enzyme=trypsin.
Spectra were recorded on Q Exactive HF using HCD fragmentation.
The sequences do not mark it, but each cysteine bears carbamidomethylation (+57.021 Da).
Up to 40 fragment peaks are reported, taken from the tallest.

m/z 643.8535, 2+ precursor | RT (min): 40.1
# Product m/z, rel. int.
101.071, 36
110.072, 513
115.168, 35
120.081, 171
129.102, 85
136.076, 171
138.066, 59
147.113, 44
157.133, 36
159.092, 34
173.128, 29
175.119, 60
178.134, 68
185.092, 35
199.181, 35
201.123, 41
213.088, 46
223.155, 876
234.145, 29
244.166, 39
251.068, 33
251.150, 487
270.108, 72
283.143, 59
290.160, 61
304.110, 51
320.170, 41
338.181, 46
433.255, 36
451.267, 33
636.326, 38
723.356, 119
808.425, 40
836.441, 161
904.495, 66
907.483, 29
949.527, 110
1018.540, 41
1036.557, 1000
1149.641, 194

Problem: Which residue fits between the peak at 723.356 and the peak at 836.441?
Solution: The spacing comes out at 113.085. That corresponds to leucine or isoleucine (L/I), residue mass 113.084.

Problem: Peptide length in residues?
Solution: The peptide is 11 residues long.

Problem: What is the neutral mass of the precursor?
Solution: 1285.692 Da, obtained as 2 × (m/z − 1.00728).

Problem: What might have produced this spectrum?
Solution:
  HISIISAFWGR - near certain, 99%

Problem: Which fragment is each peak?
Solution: 175.119 = y1, 636.326 = y5, 723.356 = y6, 836.441 = y7, 949.527 = y8, 1036.557 = y9, 1149.641 = y10, 251.150 = b2, 338.181 = b3, 451.267 = b4, 1018.540 = y9-H2O, 320.170 = b3-H2O, 433.255 = b4-H2O, 223.155 = a2, 173.128 = int IS-CO, 201.123 = int IS, 110.072 = H immonium, 120.081 = F immonium, 159.092 = W immonium

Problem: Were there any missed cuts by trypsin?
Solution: None.

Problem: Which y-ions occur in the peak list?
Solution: y1, y5, y6, y7, y8, y9 and y10.